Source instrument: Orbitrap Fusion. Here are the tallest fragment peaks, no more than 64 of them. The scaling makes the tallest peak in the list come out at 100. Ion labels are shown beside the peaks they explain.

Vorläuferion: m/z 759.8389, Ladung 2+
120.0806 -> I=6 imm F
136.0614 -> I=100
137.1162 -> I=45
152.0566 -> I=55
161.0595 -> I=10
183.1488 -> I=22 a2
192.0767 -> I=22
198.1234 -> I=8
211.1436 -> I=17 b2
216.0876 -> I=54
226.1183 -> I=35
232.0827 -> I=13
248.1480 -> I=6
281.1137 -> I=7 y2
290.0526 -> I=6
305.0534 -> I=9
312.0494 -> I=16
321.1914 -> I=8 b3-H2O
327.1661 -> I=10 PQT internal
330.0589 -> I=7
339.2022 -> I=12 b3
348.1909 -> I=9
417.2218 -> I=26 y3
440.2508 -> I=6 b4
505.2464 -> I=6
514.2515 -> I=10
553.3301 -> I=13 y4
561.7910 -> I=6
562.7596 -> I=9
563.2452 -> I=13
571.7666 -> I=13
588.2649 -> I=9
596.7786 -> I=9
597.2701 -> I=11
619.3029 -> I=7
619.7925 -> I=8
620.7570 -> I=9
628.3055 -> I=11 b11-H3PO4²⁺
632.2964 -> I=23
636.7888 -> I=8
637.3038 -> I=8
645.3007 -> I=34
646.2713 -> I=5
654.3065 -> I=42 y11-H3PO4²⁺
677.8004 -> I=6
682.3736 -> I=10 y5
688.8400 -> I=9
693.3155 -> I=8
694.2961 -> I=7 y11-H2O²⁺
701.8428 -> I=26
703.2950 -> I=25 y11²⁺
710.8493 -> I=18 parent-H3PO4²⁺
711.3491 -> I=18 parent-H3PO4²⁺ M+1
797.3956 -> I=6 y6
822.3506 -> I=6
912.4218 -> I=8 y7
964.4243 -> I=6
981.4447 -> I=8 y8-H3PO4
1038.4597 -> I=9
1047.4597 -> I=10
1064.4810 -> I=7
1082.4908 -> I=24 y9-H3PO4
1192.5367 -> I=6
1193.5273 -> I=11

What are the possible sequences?
LPQTS(ph)DDEK(+8)K(+8)DF
Conf.: high
Could also be: none in contention